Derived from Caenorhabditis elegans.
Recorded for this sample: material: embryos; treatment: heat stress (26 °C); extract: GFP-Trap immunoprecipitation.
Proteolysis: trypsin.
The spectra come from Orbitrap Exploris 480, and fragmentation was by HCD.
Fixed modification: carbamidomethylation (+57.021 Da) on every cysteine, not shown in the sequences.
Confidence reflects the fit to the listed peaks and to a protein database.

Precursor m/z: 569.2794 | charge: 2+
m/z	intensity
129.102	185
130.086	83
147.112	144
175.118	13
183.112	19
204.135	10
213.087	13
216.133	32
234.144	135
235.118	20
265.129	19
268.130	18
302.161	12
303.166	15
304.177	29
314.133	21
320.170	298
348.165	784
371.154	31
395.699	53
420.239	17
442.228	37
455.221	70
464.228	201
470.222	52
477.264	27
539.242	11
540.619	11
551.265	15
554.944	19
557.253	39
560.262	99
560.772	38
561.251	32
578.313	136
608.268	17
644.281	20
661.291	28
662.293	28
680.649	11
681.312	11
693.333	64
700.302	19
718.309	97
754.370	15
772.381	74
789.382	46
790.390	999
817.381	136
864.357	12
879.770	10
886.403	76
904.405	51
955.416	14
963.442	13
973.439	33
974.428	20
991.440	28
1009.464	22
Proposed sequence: (-17.03)-QVHPDTGVSSK (prob. 99%)
Elemental formula: C48H76N14O18; Monoisotopic mass: 1136.5462 Da; Precursor error: -1.7 ppm; Matched intensity: 89%; Cleavages seen: 9 of 10; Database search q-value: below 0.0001; Observed mass: 1136.544 Da; Order not shown by the fragments: Q1-V2
Peak identities: {"147.112": "y1+ +K", "234.144": "y2+ +S", "420.239": "y4+ +VS", "477.264": "y5+ +G", "578.313": "y6+ +T", "693.333": "y7+ +D", "790.390": "y8+ +P", "395.699": "y8++", "464.228": "y9++ +H", "348.165": "b3+ +(-17.03)-QVH", "661.291": "b6+ +PDT", "718.309": "b7+ +G", "817.381": "b8+ +V", "904.405": "b9+ +S", "991.440": "b10+ +S", "129.102": "y1-H2O+", "130.086": "y1-NH3+", "216.133": "y2-H2O+", "303.166": "y3-H2O+", "772.381": "y8-H2O+", "455.221": "y9-H2O++", "700.302": "b7-H2O+", "886.403": "b9-H2O+", "973.439": "b10-H2O+", "974.428": "b10-NH3+", "183.112": "a2+", "320.170": "a3+", "789.382": "a8+", "963.442": "a10+", "213.087": "int(PD)", "235.118": "int(HP)", "314.133": "int(PDT)", "371.154": "int(PDTG)", "470.222": "int(PDTGV)", "557.253": "int(PDTGVS)"}